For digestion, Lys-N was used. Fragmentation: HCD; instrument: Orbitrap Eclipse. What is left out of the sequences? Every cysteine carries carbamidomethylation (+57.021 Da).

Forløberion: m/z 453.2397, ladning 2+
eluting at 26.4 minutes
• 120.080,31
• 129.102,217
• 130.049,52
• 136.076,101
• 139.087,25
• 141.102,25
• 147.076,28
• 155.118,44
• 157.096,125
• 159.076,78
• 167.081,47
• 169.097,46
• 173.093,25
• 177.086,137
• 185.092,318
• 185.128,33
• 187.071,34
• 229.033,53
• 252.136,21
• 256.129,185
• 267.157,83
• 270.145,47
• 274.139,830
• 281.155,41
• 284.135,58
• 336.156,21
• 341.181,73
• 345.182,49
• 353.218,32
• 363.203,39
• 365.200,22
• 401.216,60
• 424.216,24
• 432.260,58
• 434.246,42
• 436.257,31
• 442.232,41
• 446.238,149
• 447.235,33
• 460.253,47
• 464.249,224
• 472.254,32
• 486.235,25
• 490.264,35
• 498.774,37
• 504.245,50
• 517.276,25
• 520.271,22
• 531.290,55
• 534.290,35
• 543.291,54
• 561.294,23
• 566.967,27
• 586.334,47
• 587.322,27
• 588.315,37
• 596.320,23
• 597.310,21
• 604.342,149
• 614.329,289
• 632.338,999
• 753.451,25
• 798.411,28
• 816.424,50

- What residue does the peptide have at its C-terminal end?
  Alanine (A).

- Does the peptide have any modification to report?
  The answer is no.

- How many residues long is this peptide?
  9 residues long.

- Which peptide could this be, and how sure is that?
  {"KYATPAPSA": 0.99}

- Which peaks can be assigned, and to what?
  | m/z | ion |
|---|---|
| 136.076 | imm Y |
| 141.102 | PA-CO internal |
| 157.096 | PS-CO internal |
| 159.076 | y2-H2O |
| 167.081 | PS-H2O internal |
| 169.097 | PA internal |
| 173.093 | AT internal |
| 177.086 | y2 |
| 185.092 | PS internal |
| 252.136 | ATP-H2O internal |
| 256.129 | y3-H2O |
| 270.145 | ATP internal |
| 274.139 | y3 |
| 281.155 | b5++ |
| 336.156 | YAT internal |
| 341.181 | ATPA internal |
| 363.203 | b3 |
| 365.200 | b7++ |
| 424.216 | y5-H2O |
| 436.257 | a4 |
| 442.232 | y5 |
| 446.238 | b4-H2O |
| 464.249 | b4 |
| 543.291 | b5-H2O |
| 561.294 | b5 |
| 604.342 | a6 |
| 614.329 | b6-H2O |
| 632.338 | b6 |
| 798.411 | b8-H2O |
| 816.424 | b8 |

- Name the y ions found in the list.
  y2, y3 and y5.

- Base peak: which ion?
  Peak m/z 632.338 -> b6: the first 6 residues (KYATPA), charge 1+.

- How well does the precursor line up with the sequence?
  The error is -0.6 ppm relative to the theoretical m/z of 453.2400.